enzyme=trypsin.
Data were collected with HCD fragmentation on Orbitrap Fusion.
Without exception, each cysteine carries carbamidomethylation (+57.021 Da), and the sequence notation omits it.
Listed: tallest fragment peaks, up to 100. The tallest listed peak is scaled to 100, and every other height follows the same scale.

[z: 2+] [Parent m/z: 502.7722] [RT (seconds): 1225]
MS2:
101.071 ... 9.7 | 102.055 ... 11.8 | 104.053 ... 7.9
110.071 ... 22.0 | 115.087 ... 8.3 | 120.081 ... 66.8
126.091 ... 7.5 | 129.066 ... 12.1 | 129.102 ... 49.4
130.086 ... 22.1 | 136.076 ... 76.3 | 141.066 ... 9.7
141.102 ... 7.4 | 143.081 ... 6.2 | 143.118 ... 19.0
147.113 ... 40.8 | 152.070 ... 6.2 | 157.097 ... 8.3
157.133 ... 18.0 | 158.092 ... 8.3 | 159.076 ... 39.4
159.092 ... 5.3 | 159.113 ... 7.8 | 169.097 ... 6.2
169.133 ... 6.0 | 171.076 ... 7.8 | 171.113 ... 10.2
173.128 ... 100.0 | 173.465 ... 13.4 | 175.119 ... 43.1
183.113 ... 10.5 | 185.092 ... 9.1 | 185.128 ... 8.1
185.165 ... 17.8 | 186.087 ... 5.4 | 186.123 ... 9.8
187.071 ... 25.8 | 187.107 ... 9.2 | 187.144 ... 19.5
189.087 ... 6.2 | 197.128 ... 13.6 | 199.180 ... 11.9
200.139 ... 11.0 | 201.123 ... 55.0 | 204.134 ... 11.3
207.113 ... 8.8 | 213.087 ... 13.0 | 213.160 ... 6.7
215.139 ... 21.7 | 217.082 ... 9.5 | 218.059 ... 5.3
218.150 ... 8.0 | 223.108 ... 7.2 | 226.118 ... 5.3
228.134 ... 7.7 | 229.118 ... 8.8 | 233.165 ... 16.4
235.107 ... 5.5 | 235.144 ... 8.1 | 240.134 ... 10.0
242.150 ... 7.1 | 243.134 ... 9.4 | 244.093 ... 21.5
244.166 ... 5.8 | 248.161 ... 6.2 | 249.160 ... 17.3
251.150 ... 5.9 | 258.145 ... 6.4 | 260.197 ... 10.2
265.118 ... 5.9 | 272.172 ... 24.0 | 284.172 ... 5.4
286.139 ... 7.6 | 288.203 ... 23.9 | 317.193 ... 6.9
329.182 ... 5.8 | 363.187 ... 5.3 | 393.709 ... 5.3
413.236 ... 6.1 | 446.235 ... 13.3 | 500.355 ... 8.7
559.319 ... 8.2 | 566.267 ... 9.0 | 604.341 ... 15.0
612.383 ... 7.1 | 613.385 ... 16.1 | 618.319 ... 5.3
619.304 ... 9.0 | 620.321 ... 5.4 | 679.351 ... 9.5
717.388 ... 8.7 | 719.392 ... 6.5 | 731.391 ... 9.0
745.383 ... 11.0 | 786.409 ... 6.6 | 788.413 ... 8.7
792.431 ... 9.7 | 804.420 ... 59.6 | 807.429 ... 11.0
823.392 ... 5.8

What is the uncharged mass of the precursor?
1003.530 Da. Working: subtract the proton mass 1.00728 from the m/z, then multiply by 2.

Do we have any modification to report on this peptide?
No modifications to list.

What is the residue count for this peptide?
The peptide is 10 residues long.

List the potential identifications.
SLSGTIEAAR
Probability: 99%
Could also be: none close

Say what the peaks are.
173.13 a2
804.42 y8
201.12 b2
175.12 y1
446.24 y4
102.06 imm(E)
183.11 b2-18
240.13 internal LSG-18
717.39 y7
158.09 y1-17
317.19 y3
786.41 y8-18
258.15 internal LSG
393.71 y8-18^2+

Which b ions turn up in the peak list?
b2.